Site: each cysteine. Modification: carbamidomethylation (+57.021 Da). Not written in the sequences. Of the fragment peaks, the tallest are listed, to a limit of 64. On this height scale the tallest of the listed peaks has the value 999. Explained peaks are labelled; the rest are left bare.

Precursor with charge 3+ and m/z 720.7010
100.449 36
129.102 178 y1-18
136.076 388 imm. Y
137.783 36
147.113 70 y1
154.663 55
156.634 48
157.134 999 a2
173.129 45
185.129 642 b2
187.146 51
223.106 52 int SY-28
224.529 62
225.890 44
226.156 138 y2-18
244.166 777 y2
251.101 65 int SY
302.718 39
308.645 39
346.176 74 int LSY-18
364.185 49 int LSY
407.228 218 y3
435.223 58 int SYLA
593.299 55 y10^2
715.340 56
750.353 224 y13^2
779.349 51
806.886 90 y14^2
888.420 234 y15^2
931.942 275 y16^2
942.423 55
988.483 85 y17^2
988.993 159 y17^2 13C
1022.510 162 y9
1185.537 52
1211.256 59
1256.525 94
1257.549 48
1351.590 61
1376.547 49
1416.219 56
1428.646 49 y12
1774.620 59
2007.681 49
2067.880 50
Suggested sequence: AILSYLADQYGKDDSLYPK (high, 99%)
Modified residues: none | Elemental formula: C99H150N22O32 | Monoisotopic mass: 2159.0787 Da | Explained intensity: 81% | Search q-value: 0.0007 | Observed mass: 2159.081 Da | Order not fixed by the main ion series: A1-I2, D8-Q9, G11-L16

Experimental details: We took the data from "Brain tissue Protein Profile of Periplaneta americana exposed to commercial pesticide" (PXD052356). Sample organism: Periplaneta americana. Sample details: material: brain tissue; treatment: commercial pesticide (Laxman Rekha). Protease used: trypsin. MS instrument: Q Exactive | fragmentation: HCD.